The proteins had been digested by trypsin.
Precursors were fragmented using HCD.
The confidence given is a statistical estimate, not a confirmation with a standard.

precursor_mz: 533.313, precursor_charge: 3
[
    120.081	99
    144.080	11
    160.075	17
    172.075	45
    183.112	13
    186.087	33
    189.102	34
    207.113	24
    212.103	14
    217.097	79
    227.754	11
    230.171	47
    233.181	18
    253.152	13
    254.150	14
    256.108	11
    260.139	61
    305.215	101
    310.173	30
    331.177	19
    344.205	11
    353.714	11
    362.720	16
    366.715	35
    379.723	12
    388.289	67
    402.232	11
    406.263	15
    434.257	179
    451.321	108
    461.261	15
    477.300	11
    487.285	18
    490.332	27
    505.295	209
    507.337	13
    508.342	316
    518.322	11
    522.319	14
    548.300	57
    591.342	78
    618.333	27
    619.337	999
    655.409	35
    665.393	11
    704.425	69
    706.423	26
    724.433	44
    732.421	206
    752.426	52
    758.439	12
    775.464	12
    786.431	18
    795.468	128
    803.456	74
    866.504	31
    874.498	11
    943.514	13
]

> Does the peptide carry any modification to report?
Yes. Modification entry: a TMTpro tag on the N-terminus, dehydration on S7 and a TMTpro tag on K10.

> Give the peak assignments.
451.321: y1 +K[TMTpro], 508.342: y2 +G, 655.409: y3 +F, 724.433: y4 +S[Dehydrated], 362.720: y4^2, 795.468: y5 +A, 866.504: y6 +A, 434.257: b1 +[TMTpro]-E, 505.295: b2 +A, 619.337: b3 +N, 732.421: b4 +L, 803.456: b5 +A, 874.498: b6 +A, 943.514: b7 +S[Dehydrated], 490.332: y2-18, 706.423: y4-18, 353.714: y4-18^2, 487.285: b2-18, 786.431: b5-17, 406.263: a1, 477.300: a2, 591.342: a3, 704.425: a4, 775.464: a5, 186.087: int(AN), 189.102: int(S[Dehydrated]F-28), 212.103: int(AAS[Dehydrated]), 217.097: int(S[Dehydrated]F), 120.081: immonium F, 305.215: tag ion

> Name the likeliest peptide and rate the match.
[TMTpro]-EANLAAS[Dehydrated]FGK[TMTpro]
Estimated probability: 90%